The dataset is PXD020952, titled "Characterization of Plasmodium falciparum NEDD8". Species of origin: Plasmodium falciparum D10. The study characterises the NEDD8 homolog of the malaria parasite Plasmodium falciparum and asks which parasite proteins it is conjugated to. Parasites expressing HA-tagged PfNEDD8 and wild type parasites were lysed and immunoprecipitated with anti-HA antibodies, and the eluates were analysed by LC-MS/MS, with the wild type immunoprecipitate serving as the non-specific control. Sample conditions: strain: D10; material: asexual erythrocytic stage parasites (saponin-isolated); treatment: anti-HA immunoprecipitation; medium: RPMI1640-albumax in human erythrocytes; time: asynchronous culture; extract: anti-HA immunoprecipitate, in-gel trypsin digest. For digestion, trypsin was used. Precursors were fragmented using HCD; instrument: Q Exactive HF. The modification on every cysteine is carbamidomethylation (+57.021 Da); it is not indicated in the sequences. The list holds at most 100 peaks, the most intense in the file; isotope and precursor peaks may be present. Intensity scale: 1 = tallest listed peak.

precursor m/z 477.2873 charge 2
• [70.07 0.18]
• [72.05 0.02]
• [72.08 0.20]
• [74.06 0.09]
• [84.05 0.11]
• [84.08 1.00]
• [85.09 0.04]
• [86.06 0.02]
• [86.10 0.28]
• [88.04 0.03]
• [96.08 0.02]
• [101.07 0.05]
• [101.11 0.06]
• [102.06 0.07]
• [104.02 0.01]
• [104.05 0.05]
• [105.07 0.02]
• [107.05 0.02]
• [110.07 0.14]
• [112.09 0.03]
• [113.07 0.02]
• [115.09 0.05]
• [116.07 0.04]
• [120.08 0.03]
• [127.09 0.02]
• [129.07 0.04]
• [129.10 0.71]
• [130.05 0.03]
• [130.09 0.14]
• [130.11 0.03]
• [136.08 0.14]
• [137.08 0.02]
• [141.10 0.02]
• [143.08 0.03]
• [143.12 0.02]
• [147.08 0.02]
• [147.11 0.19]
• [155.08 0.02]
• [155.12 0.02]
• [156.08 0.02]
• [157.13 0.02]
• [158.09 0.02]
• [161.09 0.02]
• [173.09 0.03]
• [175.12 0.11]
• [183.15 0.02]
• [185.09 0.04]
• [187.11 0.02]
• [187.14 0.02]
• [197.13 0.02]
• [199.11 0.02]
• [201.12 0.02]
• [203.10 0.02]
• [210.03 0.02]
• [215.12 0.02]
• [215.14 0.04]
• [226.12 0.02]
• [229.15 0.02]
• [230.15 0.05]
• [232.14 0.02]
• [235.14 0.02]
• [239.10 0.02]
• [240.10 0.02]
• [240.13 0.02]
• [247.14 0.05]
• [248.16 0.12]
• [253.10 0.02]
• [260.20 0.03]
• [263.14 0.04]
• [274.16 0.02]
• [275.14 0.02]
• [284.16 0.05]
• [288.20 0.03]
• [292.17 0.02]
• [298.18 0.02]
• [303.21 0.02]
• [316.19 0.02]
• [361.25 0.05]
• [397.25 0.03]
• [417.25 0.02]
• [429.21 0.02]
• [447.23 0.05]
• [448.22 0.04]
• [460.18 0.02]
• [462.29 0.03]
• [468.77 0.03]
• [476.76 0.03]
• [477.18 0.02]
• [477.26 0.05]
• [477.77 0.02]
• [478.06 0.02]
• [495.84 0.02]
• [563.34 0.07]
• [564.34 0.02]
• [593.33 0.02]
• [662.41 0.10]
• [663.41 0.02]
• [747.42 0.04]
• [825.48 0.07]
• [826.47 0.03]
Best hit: KYVTTLTK, 99%
Elemental formula: C44H76N10O13 | Theoretical neutral mass: 952.5593 Da | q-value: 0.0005 | Measured neutral mass: 952.560 Da | Residues whose order the peaks leave open: none
Ion assignments: 72.08 -> immonium V; 74.06 -> immonium T; 84.08 -> immonium K-NH3; 85.09 -> immonium K-NH3 isotope; 86.10 -> immonium L/I; 101.11 -> a1; 129.10 -> y1-H2O; 130.09 -> y1-NH3; 130.11 -> y1-H2O isotope; 136.08 -> immonium Y; 137.08 -> immonium Y isotope; 147.11 -> y1; 230.15 -> y2-H2O; 248.16 -> y2; 274.16 -> b2-H2O; 275.14 -> b2-NH3; 292.17 -> b2; 298.18 -> int TTL-H2O; 316.19 -> int TTL; 361.25 -> y3; 462.29 -> y4; 468.77 -> precursor-NH3++; 563.34 -> y5; 593.33 -> b5; 662.41 -> y6; 663.41 -> y6 isotope; 825.48 -> y7; 826.47 -> y7 isotope